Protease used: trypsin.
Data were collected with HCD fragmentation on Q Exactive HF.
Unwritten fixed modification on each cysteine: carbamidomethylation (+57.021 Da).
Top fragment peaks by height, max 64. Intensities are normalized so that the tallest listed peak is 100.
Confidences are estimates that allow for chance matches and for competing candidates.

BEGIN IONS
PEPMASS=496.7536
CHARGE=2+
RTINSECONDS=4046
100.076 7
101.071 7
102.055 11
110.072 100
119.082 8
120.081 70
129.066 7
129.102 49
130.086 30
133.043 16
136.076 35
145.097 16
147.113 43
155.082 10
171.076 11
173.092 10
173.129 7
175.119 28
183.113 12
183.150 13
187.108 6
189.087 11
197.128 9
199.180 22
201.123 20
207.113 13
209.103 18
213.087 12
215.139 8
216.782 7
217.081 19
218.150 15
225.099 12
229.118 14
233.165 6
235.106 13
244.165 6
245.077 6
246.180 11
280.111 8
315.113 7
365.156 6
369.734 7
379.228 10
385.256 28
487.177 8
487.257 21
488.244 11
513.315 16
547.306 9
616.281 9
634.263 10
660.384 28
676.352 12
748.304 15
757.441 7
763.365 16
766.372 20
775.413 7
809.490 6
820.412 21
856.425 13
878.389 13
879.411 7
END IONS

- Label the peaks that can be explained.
  101.07: imm(Q); 120.08: imm(F); 133.04: imm(C(cam)); 145.10: a2; 155.08: b2-H2O; 173.09: b2; 175.12: y1; 315.11: b3-H2O; 385.26: y3; 488.24: prec-NH3(2+); 513.32: y4; 660.38: y5; 820.41: y6

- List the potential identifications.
  ATCFQPLR, 98%